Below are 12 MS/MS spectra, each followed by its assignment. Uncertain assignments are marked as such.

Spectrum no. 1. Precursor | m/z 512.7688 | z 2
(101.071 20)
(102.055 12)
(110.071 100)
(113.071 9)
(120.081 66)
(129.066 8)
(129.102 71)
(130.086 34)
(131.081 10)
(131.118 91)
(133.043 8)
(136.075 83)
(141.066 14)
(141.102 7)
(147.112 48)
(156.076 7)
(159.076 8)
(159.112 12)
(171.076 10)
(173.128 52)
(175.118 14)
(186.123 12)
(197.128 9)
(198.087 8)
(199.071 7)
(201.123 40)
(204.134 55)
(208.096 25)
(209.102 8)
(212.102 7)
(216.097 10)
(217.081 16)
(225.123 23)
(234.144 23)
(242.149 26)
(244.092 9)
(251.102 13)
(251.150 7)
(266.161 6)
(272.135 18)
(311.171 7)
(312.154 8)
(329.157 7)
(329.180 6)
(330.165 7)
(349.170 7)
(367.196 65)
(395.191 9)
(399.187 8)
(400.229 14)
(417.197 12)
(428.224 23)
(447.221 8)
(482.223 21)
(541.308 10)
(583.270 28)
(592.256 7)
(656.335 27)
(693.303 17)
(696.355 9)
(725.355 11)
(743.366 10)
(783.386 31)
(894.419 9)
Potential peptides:
#1 LQSLTDYGK: firm
Mods: none
Chemical formula: C45H73N11O16
Protein: Apolipoprotein A-II (Apoa2, P04638)
Position in protein: 38-46
Peaks accounted for:
ion	m/z
Q immonium	101.071
y1-H2O	129.102
y1-NH3	130.086
Y immonium	136.075
y1	147.112
y2-H2O	186.123
y2	204.134
b2-NH3	225.123
b2	242.149
b3-H2O	311.171
b3-NH3	312.154
b3	329.180
internal LTD	330.165
y3	367.196
internal SLTD	417.197
y8-H2O^2+	447.221
y4	482.223
y5	583.270
y6	696.355
y7	783.386
y8-NH3	894.419

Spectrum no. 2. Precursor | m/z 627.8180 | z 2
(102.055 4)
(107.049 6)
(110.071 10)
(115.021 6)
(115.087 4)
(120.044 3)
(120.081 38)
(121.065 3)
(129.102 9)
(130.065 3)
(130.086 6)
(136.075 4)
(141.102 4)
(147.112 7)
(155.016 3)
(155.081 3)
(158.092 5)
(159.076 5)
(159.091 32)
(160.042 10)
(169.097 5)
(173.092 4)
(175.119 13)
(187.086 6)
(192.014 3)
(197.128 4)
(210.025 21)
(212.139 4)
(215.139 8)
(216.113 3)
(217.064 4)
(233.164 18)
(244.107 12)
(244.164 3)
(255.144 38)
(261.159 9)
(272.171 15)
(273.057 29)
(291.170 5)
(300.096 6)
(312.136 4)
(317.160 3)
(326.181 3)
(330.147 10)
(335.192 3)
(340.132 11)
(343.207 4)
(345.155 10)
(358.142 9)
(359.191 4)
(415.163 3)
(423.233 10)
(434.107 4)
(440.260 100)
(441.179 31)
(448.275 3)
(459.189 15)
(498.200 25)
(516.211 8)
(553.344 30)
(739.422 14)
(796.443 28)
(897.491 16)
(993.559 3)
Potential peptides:
#1 C(+39.99)TITGWIPAPR: fair
Peaks accounted for:
ion	m/z
internal PA-CO	141.102
y1-NH3	158.092
internal TG	159.076
W immonium	159.091
internal PA	169.097
y1	175.119
internal TI-H2O	197.128
internal TI	215.139
internal GW-CO	216.113
a2	217.064
internal GW	244.107
y2-NH3	255.144
y2	272.171
y3-NH3	326.181
a3	330.147
b3-H2O	340.132
y3	343.207
internal TGW	345.155
b3	358.142
y4-NH3	423.233
y4	440.260
b4-H2O	441.179
b4	459.189
b5-H2O	498.200
b5	516.211
y5	553.344
y6	739.422
y7	796.443
y8	897.491

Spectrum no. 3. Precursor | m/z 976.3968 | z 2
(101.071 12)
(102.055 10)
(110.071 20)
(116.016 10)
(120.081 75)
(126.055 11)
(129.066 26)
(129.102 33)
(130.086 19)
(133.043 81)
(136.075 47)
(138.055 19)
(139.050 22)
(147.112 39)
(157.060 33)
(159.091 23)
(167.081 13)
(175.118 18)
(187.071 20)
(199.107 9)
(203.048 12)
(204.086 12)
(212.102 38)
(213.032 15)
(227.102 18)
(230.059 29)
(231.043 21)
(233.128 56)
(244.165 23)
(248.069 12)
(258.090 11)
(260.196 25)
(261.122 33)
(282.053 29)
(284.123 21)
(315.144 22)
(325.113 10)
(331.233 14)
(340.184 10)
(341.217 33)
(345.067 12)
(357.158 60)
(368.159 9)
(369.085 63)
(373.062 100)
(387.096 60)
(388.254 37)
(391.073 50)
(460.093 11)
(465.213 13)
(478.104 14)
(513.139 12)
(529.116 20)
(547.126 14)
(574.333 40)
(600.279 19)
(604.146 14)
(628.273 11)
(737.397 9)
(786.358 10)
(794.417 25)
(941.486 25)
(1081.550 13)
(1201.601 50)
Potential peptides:
#1 C(+39.99)SC(+57.02)SSGEPYFGYWGALK: fair
Peaks accounted for:
ion	m/z
internal GA-CO	101.071
E immonium	102.055
a1	116.016
F immonium	120.081
internal GA	129.066
y1-H2O	129.102
y1-NH3	130.086
C(cam) immonium	133.043
Y immonium	136.075
y1	147.112
W immonium	159.091
internal GE	187.071
internal EP-CO	199.107
a2	203.048
b2-H2O	213.032
internal EP	227.102
internal SC(+57.02)-H2O	230.059
b2	231.043
internal PY-CO	233.128
internal SC(+57.02)	248.069
y2	260.196
internal PY	261.122
internal GEP	284.123
internal WGA	315.144
y3	331.233
internal YFG	368.159
b3-H2O	373.062
y4	388.254
b3	391.073
b4-H2O	460.093
internal PYFG	465.213
b4	478.104
b5-H2O	547.126
y5	574.333
b6-H2O	604.146
internal PYFGY	628.273
y6	737.397
y7	794.417
y8	941.486
y10	1201.601

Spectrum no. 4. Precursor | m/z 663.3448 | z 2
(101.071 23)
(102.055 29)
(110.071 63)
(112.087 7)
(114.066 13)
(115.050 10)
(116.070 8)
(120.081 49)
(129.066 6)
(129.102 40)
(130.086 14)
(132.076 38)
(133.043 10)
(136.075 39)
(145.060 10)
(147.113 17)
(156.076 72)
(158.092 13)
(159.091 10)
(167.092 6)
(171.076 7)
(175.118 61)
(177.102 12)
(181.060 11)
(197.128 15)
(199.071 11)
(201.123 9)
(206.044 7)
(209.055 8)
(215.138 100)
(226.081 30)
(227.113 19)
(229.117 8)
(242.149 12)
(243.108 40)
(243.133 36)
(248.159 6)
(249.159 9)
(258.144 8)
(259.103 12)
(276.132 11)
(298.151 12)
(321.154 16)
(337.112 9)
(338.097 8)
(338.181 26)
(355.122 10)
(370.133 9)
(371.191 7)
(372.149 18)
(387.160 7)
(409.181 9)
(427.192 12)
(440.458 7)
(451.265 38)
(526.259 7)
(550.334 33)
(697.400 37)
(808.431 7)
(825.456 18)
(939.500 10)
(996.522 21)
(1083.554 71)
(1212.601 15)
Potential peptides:
#1 LESGNQFVLYR: firm
Mods: none
Chemical formula: C60H92N16O18
Peaks accounted for:
ion	m/z
Q immonium	101.071
E immonium	102.055
R-NH3 immonium	112.087
F immonium	120.081
Y immonium	136.075
internal SG	145.060
y1-NH3	158.092
y1	175.118
a2	215.138
internal NQ	243.108
b2	243.133
internal SGN	259.103
internal QF	276.132
y2-NH3	321.154
y2	338.181
internal SGNQ	387.160
y3	451.265
y4	550.334
y5	697.400
y6-NH3	808.431
y6	825.456
y7	939.500
y8	996.522
y9	1083.554
y10	1212.601

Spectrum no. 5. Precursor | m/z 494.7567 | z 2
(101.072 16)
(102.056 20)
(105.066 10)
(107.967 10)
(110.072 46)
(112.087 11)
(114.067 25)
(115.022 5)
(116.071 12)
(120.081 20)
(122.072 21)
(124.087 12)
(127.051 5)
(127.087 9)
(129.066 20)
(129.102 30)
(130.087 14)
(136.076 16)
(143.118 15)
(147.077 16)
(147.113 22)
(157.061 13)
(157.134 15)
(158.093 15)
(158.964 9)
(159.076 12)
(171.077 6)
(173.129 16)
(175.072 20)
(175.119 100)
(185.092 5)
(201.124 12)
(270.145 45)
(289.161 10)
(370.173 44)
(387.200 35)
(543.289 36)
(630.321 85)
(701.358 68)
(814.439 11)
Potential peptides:
#1 SSLASGVPDR: firm
Mods: none
Chemical formula: C40H69N13O16
Peaks accounted for:
ion	m/z
R-NH3 immonium	112.087
a2	147.077
b2-H2O	157.061
y1-NH3	158.093
internal AS	159.076
internal SL-CO	173.129
b2	175.072
y1	175.119
internal SL	201.124
b3-H2O	270.145
y3-NH3	370.173
y3	387.200
y5	543.289
y6	630.321
y7	701.358
y8	814.439

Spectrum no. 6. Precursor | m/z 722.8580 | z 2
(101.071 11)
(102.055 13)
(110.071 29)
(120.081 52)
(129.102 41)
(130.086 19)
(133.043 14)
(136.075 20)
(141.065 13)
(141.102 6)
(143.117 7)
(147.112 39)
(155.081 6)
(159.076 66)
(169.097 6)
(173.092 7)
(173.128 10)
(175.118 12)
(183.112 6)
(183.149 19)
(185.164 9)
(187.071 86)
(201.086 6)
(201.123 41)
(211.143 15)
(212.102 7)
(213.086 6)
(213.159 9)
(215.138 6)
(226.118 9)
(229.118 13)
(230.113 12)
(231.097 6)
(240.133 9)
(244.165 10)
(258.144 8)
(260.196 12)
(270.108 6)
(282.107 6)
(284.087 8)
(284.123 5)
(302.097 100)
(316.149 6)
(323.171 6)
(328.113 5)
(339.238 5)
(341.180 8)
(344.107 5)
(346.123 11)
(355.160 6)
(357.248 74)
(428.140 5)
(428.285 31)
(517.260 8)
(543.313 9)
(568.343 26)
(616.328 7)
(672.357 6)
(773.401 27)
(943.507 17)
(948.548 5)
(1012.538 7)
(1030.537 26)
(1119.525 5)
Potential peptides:
#1 DADLSGITEDAPLK: firm
Mods: none
Chemical formula: C61H101N15O25
Protein: Alpha-1-antiproteinase (Serpina1, P17475)
Position in protein: 333-346
Peaks accounted for:
ion	m/z
E immonium	102.055
y1-H2O	129.102
y1-NH3	130.086
internal AP-CO	141.102
y1	147.112
a2	159.076
internal AP	169.097
internal LS-CO	173.128
internal LS-H2O	183.112
internal PL-CO	183.149
b2	187.071
internal LS	201.123
internal PL	211.143
internal TE-H2O	213.086
internal IT	215.138
internal DL	229.118
internal TE	231.097
internal LSG-H2O	240.133
internal LSG	258.144
y2	260.196
b3-H2O	284.087
internal DAP	284.123
b3	302.097
internal DLS	316.149
internal TED-H2O	328.113
y3-H2O	339.238
internal TED	346.123
y3	357.248
y4	428.285
y5	543.313
y6	672.357
y7	773.401
y9	943.507
y10	1030.537

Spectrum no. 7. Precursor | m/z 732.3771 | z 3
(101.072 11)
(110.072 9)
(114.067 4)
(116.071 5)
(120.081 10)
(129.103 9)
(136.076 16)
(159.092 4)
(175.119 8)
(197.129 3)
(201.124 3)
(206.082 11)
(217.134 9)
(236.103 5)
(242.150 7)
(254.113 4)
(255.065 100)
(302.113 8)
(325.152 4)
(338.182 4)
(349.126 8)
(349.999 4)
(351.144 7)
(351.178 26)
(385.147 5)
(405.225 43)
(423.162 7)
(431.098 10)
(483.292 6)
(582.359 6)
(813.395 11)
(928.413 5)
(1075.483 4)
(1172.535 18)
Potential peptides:
#1 LQAAVVPSSAVPFDFQAEYR: good
Mods: none
Chemical formula: C101H151N25O30
Protein: Deoxyribonuclease-1 (Dnase1, P21704)
Position in protein: 243-262
Peaks accounted for:
ion	m/z
Q immonium	101.072
F immonium	120.081
Y immonium	136.076
y1	175.119
b2	242.150
y5-NH3^2+	325.152
y2	338.182
b5	483.292
b6	582.359
y6	813.395
y7	928.413
y8	1075.483
y9	1172.535

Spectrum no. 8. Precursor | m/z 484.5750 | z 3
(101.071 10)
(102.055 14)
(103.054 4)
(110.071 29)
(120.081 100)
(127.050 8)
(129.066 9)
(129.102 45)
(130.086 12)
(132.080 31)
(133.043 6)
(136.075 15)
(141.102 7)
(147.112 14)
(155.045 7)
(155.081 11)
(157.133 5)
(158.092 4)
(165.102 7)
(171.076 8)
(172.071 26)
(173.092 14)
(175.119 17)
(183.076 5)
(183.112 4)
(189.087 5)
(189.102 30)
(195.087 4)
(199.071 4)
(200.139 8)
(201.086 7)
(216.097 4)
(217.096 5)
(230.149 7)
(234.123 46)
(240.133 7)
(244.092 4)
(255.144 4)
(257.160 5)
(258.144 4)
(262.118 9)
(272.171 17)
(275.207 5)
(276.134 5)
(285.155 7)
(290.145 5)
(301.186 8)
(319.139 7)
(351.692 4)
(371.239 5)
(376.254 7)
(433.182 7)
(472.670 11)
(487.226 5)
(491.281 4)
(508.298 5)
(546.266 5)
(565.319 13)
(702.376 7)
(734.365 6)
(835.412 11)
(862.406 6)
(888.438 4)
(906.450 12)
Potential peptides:
#1 (+57.02)-GFGNIATNEDTKK: fair
Peaks accounted for:
ion	m/z
E immonium	102.055
F immonium	120.081
y1-H2O	129.102
y1-NH3	130.086
y1	147.112
a2	234.123
b2	262.118
y2	275.207
internal GNI	285.155
b3	319.139
y3	376.254
b4	433.182
y4	491.281
b5	546.266
y6	734.365
y7	835.412
y8-H2O	888.438
y8	906.450

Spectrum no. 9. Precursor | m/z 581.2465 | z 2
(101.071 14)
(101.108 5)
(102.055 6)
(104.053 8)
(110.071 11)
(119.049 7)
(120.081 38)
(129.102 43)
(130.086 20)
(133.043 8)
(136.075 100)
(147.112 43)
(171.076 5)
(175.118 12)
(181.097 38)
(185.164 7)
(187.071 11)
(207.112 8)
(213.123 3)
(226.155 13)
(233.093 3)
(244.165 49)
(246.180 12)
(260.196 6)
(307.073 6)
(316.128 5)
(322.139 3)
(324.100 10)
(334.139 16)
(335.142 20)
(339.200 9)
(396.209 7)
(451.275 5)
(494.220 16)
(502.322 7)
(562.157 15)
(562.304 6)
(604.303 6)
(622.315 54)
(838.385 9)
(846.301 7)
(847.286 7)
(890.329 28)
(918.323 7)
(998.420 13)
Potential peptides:
#1 YC(+57.02)TDPSTAPK with a sodium ion in place of a proton (+21.982 Da); the site is not settled: good
Peaks accounted for:
ion	m/z
K immonium	101.108
y1-H2O	129.102
y1-NH3	130.086
C(cam) immonium	133.043
Y immonium	136.075
y1	147.112
y2-H2O	226.155
y2	244.165
b2	324.100
b4	562.157
y8	838.385
b7	847.286
a8	890.329
b8	918.323
y9	998.420

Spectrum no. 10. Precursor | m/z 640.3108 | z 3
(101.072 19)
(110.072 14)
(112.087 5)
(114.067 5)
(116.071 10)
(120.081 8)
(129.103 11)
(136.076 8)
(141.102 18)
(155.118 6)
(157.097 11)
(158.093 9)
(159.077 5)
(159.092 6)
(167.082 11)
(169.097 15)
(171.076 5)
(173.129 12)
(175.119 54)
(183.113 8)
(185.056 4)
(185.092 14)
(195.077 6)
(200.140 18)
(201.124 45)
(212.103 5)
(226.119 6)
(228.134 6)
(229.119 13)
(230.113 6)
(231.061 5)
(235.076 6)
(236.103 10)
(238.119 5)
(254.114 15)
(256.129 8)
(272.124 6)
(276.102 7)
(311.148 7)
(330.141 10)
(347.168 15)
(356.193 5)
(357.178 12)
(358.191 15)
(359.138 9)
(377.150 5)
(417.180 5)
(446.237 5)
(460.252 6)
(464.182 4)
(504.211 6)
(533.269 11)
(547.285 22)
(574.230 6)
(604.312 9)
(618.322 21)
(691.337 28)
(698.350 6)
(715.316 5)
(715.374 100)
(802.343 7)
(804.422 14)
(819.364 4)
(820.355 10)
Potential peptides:
#1 DIQM(+15.99)TQSPSSLPASLGDR: firm
Mods: oxidation on M4
Chemical formula: C78H131N23O31S
Peaks accounted for:
ion	m/z
Q immonium	101.072
R-NH3 immonium	112.087
internal PA-CO	141.102
internal SP-CO	157.097
y1-NH3	158.093
internal AS	159.077
internal SP-H2O	167.082
internal PA	169.097
y1	175.119
internal SP	185.092
a2	201.124
internal TQ-H2O	212.103
b2	229.119
internal TQ	230.113
internal PAS-H2O	238.119
internal SPS-H2O	254.114
internal PAS	256.129
internal SPS	272.124
internal QM(+15.99)	276.102
y3-NH3	330.141
y3	347.168
b3	357.178
y7^2+	358.191
internal QM(+15.99)T-H2O	359.138
internal QM(+15.99)T	377.150
y4	460.252
internal M(+15.99)TQS	464.182
b4	504.211
y5	547.285
y6	618.322
y7-NH3	698.350
b6-H2O	715.316
y7	715.374
b7-H2O	802.343
b7	820.355

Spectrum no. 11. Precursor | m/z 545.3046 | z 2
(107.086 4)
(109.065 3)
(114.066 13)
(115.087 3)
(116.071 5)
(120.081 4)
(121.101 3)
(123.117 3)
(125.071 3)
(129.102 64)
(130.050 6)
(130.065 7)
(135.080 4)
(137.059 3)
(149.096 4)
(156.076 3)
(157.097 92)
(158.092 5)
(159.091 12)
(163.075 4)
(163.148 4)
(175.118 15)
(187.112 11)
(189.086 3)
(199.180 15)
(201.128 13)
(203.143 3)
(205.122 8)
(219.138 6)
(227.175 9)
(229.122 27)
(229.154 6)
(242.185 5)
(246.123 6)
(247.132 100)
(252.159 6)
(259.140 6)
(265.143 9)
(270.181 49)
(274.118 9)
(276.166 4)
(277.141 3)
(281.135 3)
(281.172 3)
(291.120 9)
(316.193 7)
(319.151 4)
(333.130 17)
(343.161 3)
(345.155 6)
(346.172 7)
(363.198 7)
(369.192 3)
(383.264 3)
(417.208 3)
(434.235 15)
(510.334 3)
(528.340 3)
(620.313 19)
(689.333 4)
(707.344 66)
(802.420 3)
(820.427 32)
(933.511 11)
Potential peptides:
#1 (+43.01)-LLISWASTR: good
Mods: carbamylation on the N-terminus
Chemical formula: C49H80N14O14
Peaks accounted for:
ion	m/z
a1	129.102
b1	157.097
y1-NH3	158.092
W immonium	159.091
y1	175.118
internal ST	189.086
internal LI-CO	199.180
internal LI	227.175
a2	242.185
internal SW-CO	246.123
y2-NH3	259.140
b2	270.181
internal SW	274.118
y2	276.166
internal SWA	345.155
y3-NH3	346.172
y3	363.198
b3	383.264
y4-NH3	417.208
y4	434.235
y5	620.313
y6-H2O	689.333
y6	707.344
y7-H2O	802.420
y7	820.427
y8	933.511

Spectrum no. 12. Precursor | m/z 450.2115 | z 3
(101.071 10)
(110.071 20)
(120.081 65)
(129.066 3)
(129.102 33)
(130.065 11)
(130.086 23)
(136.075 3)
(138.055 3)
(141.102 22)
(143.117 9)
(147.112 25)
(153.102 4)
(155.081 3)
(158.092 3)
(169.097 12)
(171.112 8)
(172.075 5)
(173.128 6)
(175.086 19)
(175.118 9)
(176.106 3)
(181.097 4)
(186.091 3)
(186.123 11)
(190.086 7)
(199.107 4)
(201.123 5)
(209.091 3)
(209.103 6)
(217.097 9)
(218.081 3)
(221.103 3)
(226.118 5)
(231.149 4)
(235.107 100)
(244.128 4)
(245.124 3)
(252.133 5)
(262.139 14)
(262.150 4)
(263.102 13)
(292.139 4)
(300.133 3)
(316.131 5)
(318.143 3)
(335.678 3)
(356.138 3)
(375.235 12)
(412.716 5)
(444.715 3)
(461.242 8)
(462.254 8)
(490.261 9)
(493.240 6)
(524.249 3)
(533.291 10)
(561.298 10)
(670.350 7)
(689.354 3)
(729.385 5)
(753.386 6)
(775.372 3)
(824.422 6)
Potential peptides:
#1 DFTPAM(+15.99)HASLDK: firm
Mods: oxidation on M6
Chemical formula: C58H89N15O20S
Peaks accounted for:
ion	m/z
H immonium	110.071
F immonium	120.081
y1-H2O	129.102
y1-NH3	130.086
internal PA-CO	141.102
y1	147.112
internal PA	169.097
internal TP-CO	171.112
internal SL-CO	173.128
internal TP-H2O	181.097
internal TP	199.107
internal SL	201.123
internal HA	209.103
a2	235.107
y2-H2O	244.128
y2	262.139
b2	263.102
internal PAM(+15.99)	316.131
y6^2+	335.678
internal AM(+15.99)H	356.138
y8-CH4SO^2+	412.716
y8^2+	444.715
y9-CH4SO^2+	461.242
y4	462.254
y9^2+	493.240
y5	533.291
y6	670.350
y7-CH4SO	753.386
y8-CH4SO	824.422

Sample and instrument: This one is from Rattus norvegicus. The proteins had been digested by trypsin.